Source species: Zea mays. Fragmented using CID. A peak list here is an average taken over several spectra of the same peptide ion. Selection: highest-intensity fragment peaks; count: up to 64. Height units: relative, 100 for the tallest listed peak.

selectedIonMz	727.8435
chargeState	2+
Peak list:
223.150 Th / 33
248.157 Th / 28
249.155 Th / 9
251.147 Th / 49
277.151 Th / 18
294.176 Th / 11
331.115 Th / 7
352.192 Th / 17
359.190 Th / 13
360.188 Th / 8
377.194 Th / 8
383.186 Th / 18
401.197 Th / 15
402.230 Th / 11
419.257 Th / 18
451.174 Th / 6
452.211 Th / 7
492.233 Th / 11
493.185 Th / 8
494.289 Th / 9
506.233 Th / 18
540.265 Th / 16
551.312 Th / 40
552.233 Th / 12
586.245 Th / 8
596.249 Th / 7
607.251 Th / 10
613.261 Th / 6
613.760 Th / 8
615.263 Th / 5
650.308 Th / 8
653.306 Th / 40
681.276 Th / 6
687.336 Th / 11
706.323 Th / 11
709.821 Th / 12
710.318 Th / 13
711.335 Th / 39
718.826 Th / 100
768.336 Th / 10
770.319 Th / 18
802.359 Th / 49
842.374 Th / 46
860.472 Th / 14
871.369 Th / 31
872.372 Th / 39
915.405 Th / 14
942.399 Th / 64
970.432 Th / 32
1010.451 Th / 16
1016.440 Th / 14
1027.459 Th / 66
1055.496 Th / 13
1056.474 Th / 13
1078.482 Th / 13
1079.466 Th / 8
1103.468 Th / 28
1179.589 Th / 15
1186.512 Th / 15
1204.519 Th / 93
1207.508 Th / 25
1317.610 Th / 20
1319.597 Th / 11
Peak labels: 248.157 [y2 +TK] | 377.194 [y3 +E] | 506.233 [y4 +E] | 653.306 [y5 +F] | 768.336 [y6 +D] | 915.405 [y7 +F] | 1016.440 [y8 +T] | 1103.468 [y9 +S] | 552.233 [y9++] | 1204.519 [y10 +T] | 1317.610 [y11 +L] | 251.147 [b2 +HL] | 352.192 [b3 +T] | 540.265 [b5 +ST] | 687.336 [b6 +F] | 802.359 [b7 +D] | 1078.482 [b9 +FE] | 1207.508 [b10 +E] | 359.190 [y3-H2O] | 1186.512 [y10-H2O] | 650.308 [y11-H2O++] | 223.150 [a2] | 718.826 [p-H2O++] | 451.174 [STFD internal]
Interpretation: HLTSTFDFEETK (prob. 0.99)
Modifications: none | Chemical formula: C65H95N15O23 | Source protein: Probable bifunctional methylthioribulose-1-phosphate dehydratase/enolase-phosphatase E1 (B4G0F3) | Position in protein: 307-318 | Species: Zea mays | Residues whose order the peaks leave open: T11-K12